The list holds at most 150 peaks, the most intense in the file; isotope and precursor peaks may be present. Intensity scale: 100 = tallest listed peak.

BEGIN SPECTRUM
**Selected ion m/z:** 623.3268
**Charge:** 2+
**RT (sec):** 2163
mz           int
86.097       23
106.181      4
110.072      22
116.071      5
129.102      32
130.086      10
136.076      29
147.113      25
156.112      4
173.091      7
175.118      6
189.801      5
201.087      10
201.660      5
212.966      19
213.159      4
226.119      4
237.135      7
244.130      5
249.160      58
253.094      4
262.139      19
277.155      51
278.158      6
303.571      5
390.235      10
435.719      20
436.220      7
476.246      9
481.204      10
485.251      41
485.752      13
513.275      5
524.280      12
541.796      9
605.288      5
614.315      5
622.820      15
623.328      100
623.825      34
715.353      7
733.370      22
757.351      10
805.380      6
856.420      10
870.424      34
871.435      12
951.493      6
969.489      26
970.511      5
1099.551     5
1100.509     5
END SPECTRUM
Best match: YIVHDEVKDK [0.99]
Mods: none
Formula: C56H88N14O18
Theoretical neutral mass: 1244.6401 Da
Mass error: -0.8 ppm
Bond coverage: 8 of 9
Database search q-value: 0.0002
Source protein: Proteasome subunit alpha type-3 (PSMA3, Q58DU5)
Protein's organism: Bos taurus
Precursor neutral mass: 1244.639 Da
Peptide ends: one end was not made by the enzyme
Fragment matches: 86.097: immonium L/I, 110.072: immonium H, 129.102: y1-H2O, 130.086: y1-NH3, 136.076: immonium Y, 147.113: y1, 213.159: int(IV), 237.135: int(VH), 244.130: y2-H2O, 249.160: a2, 253.094: int(HD), 262.139: y2, 277.155: b2, 278.158: b2 13C, 390.235: y3, 435.719: y7^2, 436.220: y7^2 13C, 476.246: y8-H2O^2, 481.204: int(VHDE), 485.251: y8^2, 485.752: y8^2 13C, 513.275: b4, 541.796: y9^2, 614.315: precursor-H2O^2, 623.328: precursor^2, 623.825: precursor^2 13C, 715.353: y6-H2O, 733.370: y6, 757.351: b6, 856.420: b7, 870.424: y7, 871.435: y7 13C, 951.493: y8-H2O, 969.489: y8, 1099.551: b9

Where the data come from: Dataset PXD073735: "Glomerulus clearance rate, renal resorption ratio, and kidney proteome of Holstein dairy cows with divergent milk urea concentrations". The material is from Bos taurus. Sample conditions: strain: German Holstein; material: kidney cortex and medulla; medium: total mixed ration, 15% crude protein. The digest was prepared with trypsin. The measurements were made on Q Exactive HF.